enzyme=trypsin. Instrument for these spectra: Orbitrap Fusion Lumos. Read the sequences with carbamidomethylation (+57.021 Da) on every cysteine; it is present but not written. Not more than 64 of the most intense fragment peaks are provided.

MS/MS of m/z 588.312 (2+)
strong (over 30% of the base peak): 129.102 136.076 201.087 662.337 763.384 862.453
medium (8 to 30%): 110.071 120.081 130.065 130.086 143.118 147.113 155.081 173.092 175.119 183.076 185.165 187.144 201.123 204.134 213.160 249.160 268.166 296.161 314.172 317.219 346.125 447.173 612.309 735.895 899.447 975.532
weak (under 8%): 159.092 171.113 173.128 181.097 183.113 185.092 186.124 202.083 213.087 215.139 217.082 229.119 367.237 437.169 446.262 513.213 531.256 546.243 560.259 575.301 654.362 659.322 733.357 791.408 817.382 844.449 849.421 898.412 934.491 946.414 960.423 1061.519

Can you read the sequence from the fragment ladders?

The precursor at m/z 588.312, charge 2+, has a neutral mass of 1174.609 Da.

Start at 19.018 (water plus a proton) and follow the y series from the C-terminus:
y1 147.113: +128.095 = K
y2 204.134: +57.021 = G
y3 317.219: +113.085 = L/I
y4 446.262: +129.043 = E
y5 575.301: +129.039 = E
y6 662.337: +87.036 = S
y7 763.384: +101.047 = T
y8 862.453: +99.069 = V
y9 975.532: +113.079 = L/I
Last y ion to MH+: 200.08 = a gap that fits A + E (order open)

b ladder, read from the N-terminal end, beginning with a proton (1.007):
b2 201.087: +200.080 = a gap that fits A + E (order open)
b3 314.172: +113.085 = L/I

From these steps alone: [200.080]LVTSEELGK. Mass does not tell L from I, so L stands for either.

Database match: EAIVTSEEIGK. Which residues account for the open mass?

200.080 = EA (calculated 200.080)
Whole peptide: calculated 1174.608 Da, measured 1174.609.

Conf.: 99%
Ions assigned: 129.102: y1-H2O; 130.086: y1-NH3; 143.118: internal-IG-CO; 147.113: y1; 171.113: internal-IG; 173.092: a2; 173.128: internal-VT-CO; 183.076: b2-H2O; 183.113: internal-VT-H2O; 185.165: internal-IV-CO; 186.124: y2-H2O; 201.087: b2; 201.123: internal-VT; 204.134: y2; 213.160: internal-IV; 217.082: internal-SE; 296.161: b3-H2O; 314.172: b3; 317.219: y3; 346.125: internal-SEE; 446.262: y4; 447.173: internal-TSEE; 575.301: y5; 662.337: y6; 763.384: y7; 844.449: y8-H2O; 862.453: y8; 975.532: y9